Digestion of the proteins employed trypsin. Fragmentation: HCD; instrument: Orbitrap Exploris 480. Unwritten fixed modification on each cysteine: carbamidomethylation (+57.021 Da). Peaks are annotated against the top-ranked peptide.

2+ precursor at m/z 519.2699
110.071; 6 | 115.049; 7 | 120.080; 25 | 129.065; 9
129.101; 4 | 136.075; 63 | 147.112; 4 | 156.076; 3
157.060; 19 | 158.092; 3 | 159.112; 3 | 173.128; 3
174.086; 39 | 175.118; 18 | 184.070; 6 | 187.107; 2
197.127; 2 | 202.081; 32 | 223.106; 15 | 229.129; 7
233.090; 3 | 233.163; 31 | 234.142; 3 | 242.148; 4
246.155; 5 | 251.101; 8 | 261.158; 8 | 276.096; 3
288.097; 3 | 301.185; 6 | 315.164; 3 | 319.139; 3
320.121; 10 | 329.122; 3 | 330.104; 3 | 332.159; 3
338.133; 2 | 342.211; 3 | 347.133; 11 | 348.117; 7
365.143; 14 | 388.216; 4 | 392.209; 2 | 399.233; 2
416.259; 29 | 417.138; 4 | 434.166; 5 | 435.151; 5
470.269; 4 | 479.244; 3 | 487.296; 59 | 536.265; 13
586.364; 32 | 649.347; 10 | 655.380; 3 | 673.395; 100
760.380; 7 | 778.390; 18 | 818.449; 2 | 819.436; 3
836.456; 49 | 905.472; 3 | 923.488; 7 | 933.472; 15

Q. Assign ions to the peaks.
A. 175.118 y1 +R, 246.155 y2 +A, 416.259 y4 +GL, 487.296 y5 +A, 586.364 y6 +V, 673.395 y7 +S, 836.456 y8 +Y, 923.488 y9 +S, 202.081 b2 +NS, 365.143 b3 +Y, 158.092 y1-NH3, 229.129 y2-NH3, 342.211 y3-NH3, 399.233 y4-NH3, 470.269 y5-NH3, 655.380 y7-H2O, 818.449 y8-H2O, 819.436 y8-NH3, 905.472 y9-H2O, 184.070 b2-H2O, 347.133 b3-H2O, 348.117 b3-NH3, 434.166 b4-H2O, 435.151 b4-NH3, 174.086 a2, 129.065 internal AG, 159.112 internal SV-CO, 187.107 internal SV, 223.106 internal SY-CO, 233.090 internal SY-H2O, 242.148 internal AGL, 251.101 internal SY, 315.164 internal SVAG, 320.121 internal SYS-H2O, 338.133 internal SYS, 136.075 imm Y

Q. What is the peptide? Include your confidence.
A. NSYSVAGLAR
Assignment confidence: firm, 99%